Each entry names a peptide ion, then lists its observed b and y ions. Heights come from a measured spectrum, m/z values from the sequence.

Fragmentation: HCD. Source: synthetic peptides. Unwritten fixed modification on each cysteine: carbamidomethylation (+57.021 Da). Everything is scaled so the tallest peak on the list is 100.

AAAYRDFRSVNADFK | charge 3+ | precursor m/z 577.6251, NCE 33
143.081 [4] b2
147.113 [19] y1
214.119 [2] b3
294.181 [42] y2
476.243 [2] b8^2+
533.283 [3] b5
542.283 [21] y9^2+
626.315 [4] b11^2+
648.310 [29] b6
661.834 [3] b12^2+
719.347 [100] b13^2+
792.881 [4] b14^2+

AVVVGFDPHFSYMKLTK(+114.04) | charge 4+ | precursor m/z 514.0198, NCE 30
171.113 [83] b2
261.156 [21] y1
270.181 [38] b3
362.203 [19] y2
369.250 [3] b4
455.904 [4] y10^3+
475.287 [9] y3
543.269 [10] y12^3+
562.277 [4] y13^3+
595.299 [2] y14^3+
603.382 [5] y4
634.826 [18] y9^2+
661.345 [2] y16^3+
683.353 [99] y10^2+
734.423 [6] y5
740.866 [11] y11^2+
814.401 [31] y12^2+
842.911 [100] y13^2+
846.434 [3] b15^2+
892.445 [20] y14^2+
897.486 [5] y6
984.518 [12] y7
1131.587 [13] y8
1268.646 [2] y9

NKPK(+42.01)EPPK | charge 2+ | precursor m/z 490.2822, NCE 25
147.113 [1] y1
243.145 [20] b2
244.166 [2] y2
341.218 [22] y3
368.703 [2] b6^2+
369.213 [8] y6^2+
417.229 [1] b7^2+
433.261 [8] y7^2+
470.261 [2] y4
639.346 [14] b5
640.366 [4] y5
736.399 [2] b6
737.419 [100] y6

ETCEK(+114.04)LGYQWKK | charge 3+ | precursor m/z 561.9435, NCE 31
147.113 [30] y1
231.098 [11] b2
275.208 [21] y2
295.176 [4] y4^2+
376.708 [13] y5^2+
405.219 [31] y6^2+
461.287 [37] y3
461.761 [16] y7^2+
582.830 [30] y8^2+
589.346 [27] y4
647.351 [17] y9^2+
727.366 [46] y10^2+
752.409 [26] y5
777.890 [13] y11^2+
809.430 [100] y6
922.515 [33] y7

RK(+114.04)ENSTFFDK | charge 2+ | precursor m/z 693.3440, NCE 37
147.113 [85] y1
262.140 [100] y2
409.208 [59] y3
528.289 [26] b3
556.277 [19] y4
642.332 [19] b4
729.364 [25] b5
830.411 [57] b6
977.480 [58] b7
1124.548 [18] b8
1239.575 [49] b9

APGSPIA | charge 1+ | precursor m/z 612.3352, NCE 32
169.097 [11] b2
203.139 [7] y2
226.119 [6] b3
300.192 [100] y3
313.151 [35] b4
387.224 [8] y4
410.203 [10] b5
523.287 [16] b6
541.298 [24] y6

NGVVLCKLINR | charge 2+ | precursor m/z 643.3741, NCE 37
175.119 [18] y1
289.162 [7] y2
402.246 [25] y3
458.773 [15] y7^2+
508.308 [22] y8^2+
515.330 [27] y4
557.842 [3] y9^2+
586.353 [7] y10^2+
643.425 [29] y5
803.456 [87] y6
916.540 [100] y7
1015.608 [35] y8

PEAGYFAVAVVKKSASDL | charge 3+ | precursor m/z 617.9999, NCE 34
132.102 [88] y1
227.103 [100] b2
247.129 [17] y2
298.140 [35] b3
355.161 [15] b4
424.248 [10] y8^2+
473.782 [10] y9^2+
509.301 [25] y10^2+
518.225 [42] b5
620.325 [48] y6
665.293 [35] b6
667.888 [8] y13^2+
736.330 [65] b7
748.420 [69] y7
749.419 [31] y14^2+
777.930 [17] y15^2+
813.448 [38] y16^2+
835.398 [23] b8
847.488 [56] y8
877.970 [15] y17^2+
906.436 [19] b9
946.557 [31] y9
1017.594 [42] y10
1116.662 [21] y11
1187.699 [15] y12

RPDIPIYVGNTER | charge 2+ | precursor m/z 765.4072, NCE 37
175.119 [60] y1
254.161 [13] b2
369.188 [100] b3
482.272 [19] b4
675.342 [11] y6
692.409 [17] b6
855.472 [14] b7
951.489 [11] y8
1011.562 [12] b9
1048.542 [69] y9
1161.626 [57] y10
1276.653 [14] y11

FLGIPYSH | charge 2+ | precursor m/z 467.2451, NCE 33
156.077 [65] y1
243.109 [49] y2
261.160 [27] b2
318.181 [32] b3
406.172 [8] y3
503.225 [100] y4
673.330 [20] y6
786.414 [4] y7

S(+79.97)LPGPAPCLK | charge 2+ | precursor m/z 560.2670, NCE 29
147.113 [3] y1
260.197 [1] y2
281.090 [1] b2
343.189 [11] y6^2+
371.699 [1] y7^2+
420.228 [100] y3
476.768 [1] y9^2+
517.280 [10] y4
588.317 [2] y5
685.370 [17] y6
742.392 [22] y7
839.444 [23] y8